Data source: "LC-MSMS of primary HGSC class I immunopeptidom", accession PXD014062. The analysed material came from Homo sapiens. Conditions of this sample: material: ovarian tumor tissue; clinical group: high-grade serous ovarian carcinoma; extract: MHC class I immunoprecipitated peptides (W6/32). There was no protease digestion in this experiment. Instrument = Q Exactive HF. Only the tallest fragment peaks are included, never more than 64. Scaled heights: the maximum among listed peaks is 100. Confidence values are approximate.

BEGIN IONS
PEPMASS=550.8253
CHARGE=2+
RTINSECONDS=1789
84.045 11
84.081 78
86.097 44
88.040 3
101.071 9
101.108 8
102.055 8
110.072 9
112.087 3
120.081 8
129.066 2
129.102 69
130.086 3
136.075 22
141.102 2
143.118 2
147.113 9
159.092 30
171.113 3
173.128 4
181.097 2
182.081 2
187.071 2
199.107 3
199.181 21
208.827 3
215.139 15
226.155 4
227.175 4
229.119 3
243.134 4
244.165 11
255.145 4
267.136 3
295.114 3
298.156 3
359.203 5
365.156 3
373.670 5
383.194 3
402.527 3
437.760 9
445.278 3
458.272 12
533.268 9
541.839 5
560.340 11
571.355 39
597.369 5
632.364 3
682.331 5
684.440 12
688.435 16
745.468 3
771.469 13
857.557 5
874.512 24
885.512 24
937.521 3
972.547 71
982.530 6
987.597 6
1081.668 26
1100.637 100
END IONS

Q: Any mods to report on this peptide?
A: Modifications to report: none.

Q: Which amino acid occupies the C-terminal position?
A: Arginine, written R.

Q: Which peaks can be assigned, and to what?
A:
359.203	y3 +SPR
458.272	y4 +V
571.355	y5 +I
684.440	y6 +I
771.469	y7 +S
885.512	y8 +N
972.547	y9 +S
255.145	y2-NH3
199.107	b2-NH3
101.108	a1
1100.637	precursor
84.081	imm. K-NH3
86.097	imm. L/I
112.087	imm. R-NH3

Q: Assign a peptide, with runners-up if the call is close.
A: KSNSIIVSPR (almost certain, 99%)

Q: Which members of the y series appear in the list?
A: y3, y4, y5, y6, y7, y8 and y9.

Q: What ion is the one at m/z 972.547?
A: Peak m/z 972.547 -> y9: the last 9 residues (SNSIIVSPR), charge 1+.

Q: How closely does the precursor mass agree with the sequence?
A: Calculation gives m/z 550.8248, hence an error of +1.0 ppm.

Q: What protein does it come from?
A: DNA excision repair protein ERCC-1 (ERCC1, P07992), residues 97 to 106.